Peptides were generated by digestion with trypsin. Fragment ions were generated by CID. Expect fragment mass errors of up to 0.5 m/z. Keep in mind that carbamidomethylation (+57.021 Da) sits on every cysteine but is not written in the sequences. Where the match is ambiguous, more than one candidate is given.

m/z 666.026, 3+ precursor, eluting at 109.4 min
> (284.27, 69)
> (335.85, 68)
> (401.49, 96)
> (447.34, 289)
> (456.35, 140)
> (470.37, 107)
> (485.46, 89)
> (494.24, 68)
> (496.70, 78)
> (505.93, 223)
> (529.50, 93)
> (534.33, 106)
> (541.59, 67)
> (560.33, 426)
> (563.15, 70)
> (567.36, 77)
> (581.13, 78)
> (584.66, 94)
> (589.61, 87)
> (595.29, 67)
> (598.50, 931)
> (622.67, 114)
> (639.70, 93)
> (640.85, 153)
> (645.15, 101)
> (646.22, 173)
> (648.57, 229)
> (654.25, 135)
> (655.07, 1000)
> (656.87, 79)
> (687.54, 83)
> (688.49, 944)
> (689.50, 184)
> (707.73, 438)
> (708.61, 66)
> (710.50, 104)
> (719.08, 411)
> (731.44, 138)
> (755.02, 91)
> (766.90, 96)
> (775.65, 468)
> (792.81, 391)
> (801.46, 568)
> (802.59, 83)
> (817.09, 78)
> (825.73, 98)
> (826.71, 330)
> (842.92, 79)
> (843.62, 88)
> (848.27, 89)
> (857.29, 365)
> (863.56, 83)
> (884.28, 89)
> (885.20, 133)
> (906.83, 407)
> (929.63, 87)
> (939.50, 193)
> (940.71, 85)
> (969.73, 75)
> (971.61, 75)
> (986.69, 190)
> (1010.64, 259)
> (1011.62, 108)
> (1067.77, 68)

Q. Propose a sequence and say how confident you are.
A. AGFAHVQDLAGQIQIYVR[Label:13C(6)15N(4)] (very high)

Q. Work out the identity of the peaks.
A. 284.27 [y2], 401.49 [y6++], 447.34 [y3], 470.37 [b9++], 505.93 [b10++], 529.50 [y9++], 534.33 [b11++], 560.33 [y4], 589.61 [b12-H2O++], 598.50 [b12++], 655.07 [b13++], 688.49 [y5], 689.50 [y5 13C], 707.73 [y12++], 719.08 [b14++], 775.65 [b15++], 801.46 [y6], 802.59 [y6 13C], 825.73 [y14++], 826.71 [b8], 857.29 [b16++], 906.83 [b17++], 929.63 [y7], 939.50 [b9], 969.73 [y8-NH3], 986.69 [y8], 1010.64 [b10], 1011.62 [b10 13C], 1067.77 [b11]

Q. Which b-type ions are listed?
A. b8, b9, b10, b11, b12, b13, b14, b15, b16 and b17.